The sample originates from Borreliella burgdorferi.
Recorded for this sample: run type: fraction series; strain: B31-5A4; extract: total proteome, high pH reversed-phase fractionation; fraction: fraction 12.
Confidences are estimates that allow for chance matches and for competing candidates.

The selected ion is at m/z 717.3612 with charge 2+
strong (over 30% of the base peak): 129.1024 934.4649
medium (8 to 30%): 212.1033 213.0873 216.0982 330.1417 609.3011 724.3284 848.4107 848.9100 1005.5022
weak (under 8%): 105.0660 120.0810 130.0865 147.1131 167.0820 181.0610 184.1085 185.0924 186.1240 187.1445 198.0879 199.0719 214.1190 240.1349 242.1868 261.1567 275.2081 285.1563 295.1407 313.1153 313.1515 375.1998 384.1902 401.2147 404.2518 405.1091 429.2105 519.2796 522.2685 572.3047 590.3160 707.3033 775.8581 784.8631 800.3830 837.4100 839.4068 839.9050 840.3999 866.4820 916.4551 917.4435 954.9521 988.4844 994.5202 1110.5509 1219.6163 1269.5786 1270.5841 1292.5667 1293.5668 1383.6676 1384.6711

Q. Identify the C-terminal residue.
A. It is lysine (K).

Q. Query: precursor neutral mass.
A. Take the m/z, subtract 1.00728, multiply what remains by 2, and you get 1432.708 Da.

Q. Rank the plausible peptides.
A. SQNVAPLN[+0.9840]SFNNK
Confidence: 0.90

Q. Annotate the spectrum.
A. y1-H2O+ 129.1024, y8+ 934.4649, b2+ 216.0982, b3+ 330.1417, y6+ 724.3284, y9+ 1005.5022, y5+ 609.3011, b12-NH3+ 1270.5841, y1+ 147.1131, internal-NV-CO 186.1240, internal-NVA 285.1563, y8-NH3+ 917.4435, internal-NV 214.1190, y4+ 522.2685, y1-NH3+ 130.0865, b4+ 429.2105, b3-NH3+ 313.1153, b12-H2O+ 1269.5786, y3+ 375.1998, b2-NH3+ 199.0719, a4+ 401.2147, y2+ 261.1567, y8-H2O+ 916.4551, y6-NH3+ 707.3033, imm. F 120.0810, y7+ 837.4100, y9-NH3+ 988.4844, b2-H2O+ 198.0879

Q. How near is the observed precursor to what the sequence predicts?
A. Using the theoretical m/z of 717.3546, one obtains an error of +9.2 ppm.

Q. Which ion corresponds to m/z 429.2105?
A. The ion b4+ gives the peak at m/z 429.2105; it corresponds to the first 4 residues (SQNV), charge 1+.

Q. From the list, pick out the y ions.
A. y1, y2, y3, y4, y5, y6, y7, y8 and y9.

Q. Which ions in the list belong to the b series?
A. b2, b3 and b4.